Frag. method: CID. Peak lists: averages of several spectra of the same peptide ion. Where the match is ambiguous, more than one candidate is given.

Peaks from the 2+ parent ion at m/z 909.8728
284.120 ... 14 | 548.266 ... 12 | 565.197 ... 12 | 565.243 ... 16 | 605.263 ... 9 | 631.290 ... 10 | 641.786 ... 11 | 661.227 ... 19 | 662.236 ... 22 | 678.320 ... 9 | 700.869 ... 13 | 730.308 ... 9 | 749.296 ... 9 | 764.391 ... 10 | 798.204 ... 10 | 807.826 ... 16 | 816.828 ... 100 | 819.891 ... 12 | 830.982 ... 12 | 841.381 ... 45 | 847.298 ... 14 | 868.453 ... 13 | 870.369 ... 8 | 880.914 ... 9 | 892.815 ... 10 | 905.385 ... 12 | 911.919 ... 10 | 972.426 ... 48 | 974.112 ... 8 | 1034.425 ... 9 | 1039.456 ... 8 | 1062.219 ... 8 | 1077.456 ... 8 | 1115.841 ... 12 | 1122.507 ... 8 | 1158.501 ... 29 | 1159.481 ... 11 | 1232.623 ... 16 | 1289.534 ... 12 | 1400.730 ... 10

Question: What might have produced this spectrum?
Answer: GEPMDMWMYLSESDK 99%

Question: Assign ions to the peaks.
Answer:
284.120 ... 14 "b3" | 548.266 ... 12 "none" | 565.197 ... 12 "none" | 565.243 ... 16 "y5" | 605.263 ... 9 "none" | 631.290 ... 10 "none" | 641.786 ... 11 "none" | 661.227 ... 19 "b6" | 662.236 ... 22 "none" | 678.320 ... 9 "y6" | 700.869 ... 13 "none" | 730.308 ... 9 "none" | 749.296 ... 9 "none" | 764.391 ... 10 "none" | 798.204 ... 10 "none" | 807.826 ... 16 "y13-H2O(2+)" | 816.828 ... 100 "y13(2+)" | 819.891 ... 12 "none" | 830.982 ... 12 "none" | 841.381 ... 45 "y7" | 847.298 ... 14 "b7" | 868.453 ... 13 "none" | 870.369 ... 8 "none" | 880.914 ... 9 "none" | 892.815 ... 10 "none" | 905.385 ... 12 "none" | 911.919 ... 10 "none" | 972.426 ... 48 "y8" | 974.112 ... 8 "none" | 1034.425 ... 9 "none" | 1039.456 ... 8 "none" | 1062.219 ... 8 "none" | 1077.456 ... 8 "none" | 1115.841 ... 12 "none" | 1122.507 ... 8 "none" | 1158.501 ... 29 "y9" | 1159.481 ... 11 "none" | 1232.623 ... 16 "none" | 1289.534 ... 12 "y10" | 1400.730 ... 10 "none"